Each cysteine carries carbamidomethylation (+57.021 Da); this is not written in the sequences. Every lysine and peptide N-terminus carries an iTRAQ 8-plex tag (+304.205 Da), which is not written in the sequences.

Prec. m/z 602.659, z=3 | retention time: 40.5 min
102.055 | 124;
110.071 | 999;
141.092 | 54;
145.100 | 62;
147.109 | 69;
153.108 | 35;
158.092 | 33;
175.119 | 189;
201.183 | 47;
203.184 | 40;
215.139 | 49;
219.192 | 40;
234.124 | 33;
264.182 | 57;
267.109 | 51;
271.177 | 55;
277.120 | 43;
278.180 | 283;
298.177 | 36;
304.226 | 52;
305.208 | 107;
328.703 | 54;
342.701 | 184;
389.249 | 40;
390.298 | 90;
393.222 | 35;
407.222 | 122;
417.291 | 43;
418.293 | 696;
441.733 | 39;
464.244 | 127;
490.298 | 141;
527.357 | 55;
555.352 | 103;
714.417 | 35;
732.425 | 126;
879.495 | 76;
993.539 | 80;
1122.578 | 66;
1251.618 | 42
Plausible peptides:
1) LHEENFEITTLR, 99%
PTMs: only the fixed ones
Molecular formula: C73[13C]7H128N21[15N]O25
Calculated monoisotopic mass: 1804.9626 Da
Share of listed intensity explained: 83%
Bonds covered: 9 of 11
Source protein: CCA tRNA nucleotidyltransferase 1, mitochondrial (TRNT1, A0A452DTL2)
Location: 115-126
Order taken from the database: E7-I8, T10-L11
Labelled peaks:
102.055 | 124 <imm E>;
110.071 | 999 <imm H>;
141.092 | 54 <?>;
145.100 | 62 <?>;
147.109 | 69 <?>;
153.108 | 35 <?>;
158.092 | 33 <y1-NH3>;
175.119 | 189 <y1>;
201.183 | 47 <?>;
203.184 | 40 <?>;
215.139 | 49 <int IT>;
219.192 | 40 <?>;
234.124 | 33 <?>;
264.182 | 57 <?>;
267.109 | 51 <int HE>;
271.177 | 55 <y2-NH3>;
277.120 | 43 <int FE>;
278.180 | 283 <b2++>;
298.177 | 36 <?>;
304.226 | 52 <?>;
305.208 | 107 <?>;
328.703 | 54 <?>;
342.701 | 184 <b3++>;
389.249 | 40 <y3>;
390.298 | 90 <a1>;
393.222 | 35 <?>;
407.222 | 122 <b4++>;
417.291 | 43 <?>;
418.293 | 696 <b1>;
441.733 | 39 <?>;
464.244 | 127 <b5++>;
490.298 | 141 <y4>;
527.357 | 55 <a2>;
555.352 | 103 <b2>;
714.417 | 35 <y6-H2O>;
732.425 | 126 <y6>;
879.495 | 76 <y7>;
993.539 | 80 <y8>;
1122.578 | 66 <y9>;
1251.618 | 42 <y10>

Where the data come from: The sample is from Capra hircus. Conditions of this sample: strain: Anhui white goat; material: ovary; itraq mix: prepubertal and pubertal ovaries. The proteins underwent trypsin digestion. Which instrument? Q Exactive HF.